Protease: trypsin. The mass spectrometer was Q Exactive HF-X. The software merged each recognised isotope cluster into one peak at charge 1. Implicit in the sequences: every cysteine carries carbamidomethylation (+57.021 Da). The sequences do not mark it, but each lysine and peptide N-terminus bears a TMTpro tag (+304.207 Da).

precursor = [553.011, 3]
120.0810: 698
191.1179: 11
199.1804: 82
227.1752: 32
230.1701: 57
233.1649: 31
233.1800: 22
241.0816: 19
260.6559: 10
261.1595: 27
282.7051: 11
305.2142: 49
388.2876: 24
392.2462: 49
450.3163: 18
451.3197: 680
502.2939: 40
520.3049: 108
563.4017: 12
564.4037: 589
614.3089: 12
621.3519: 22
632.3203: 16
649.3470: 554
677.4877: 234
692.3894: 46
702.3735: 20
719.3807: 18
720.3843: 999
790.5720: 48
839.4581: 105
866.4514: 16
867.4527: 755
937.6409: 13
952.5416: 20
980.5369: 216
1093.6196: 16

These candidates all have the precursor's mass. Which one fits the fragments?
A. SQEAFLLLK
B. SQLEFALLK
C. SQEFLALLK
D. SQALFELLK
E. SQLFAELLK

Answer: A (SQEAFLLLK).

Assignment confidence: 99%
Ions assigned: {"120.0810": "F immonium", "199.1804": "internal-LL-CO", "227.1752": "internal-LL", "233.1649": "internal-FL-CO", "261.1595": "internal-FL", "282.7051": "y2 2+", "305.2142": "tag ion", "392.2462": "b1", "451.3197": "y1", "502.2939": "b2-H2O", "520.3049": "b2", "564.4037": "y2", "621.3519": "a3", "632.3203": "b3-NH3", "649.3470": "b3", "677.4877": "y3", "692.3894": "a4", "702.3735": "b4-H2O", "720.3843": "b4", "790.5720": "y4", "839.4581": "a5", "867.4527": "b5", "937.6409": "y5", "952.5416": "a6", "980.5369": "b6", "1093.6196": "b7"}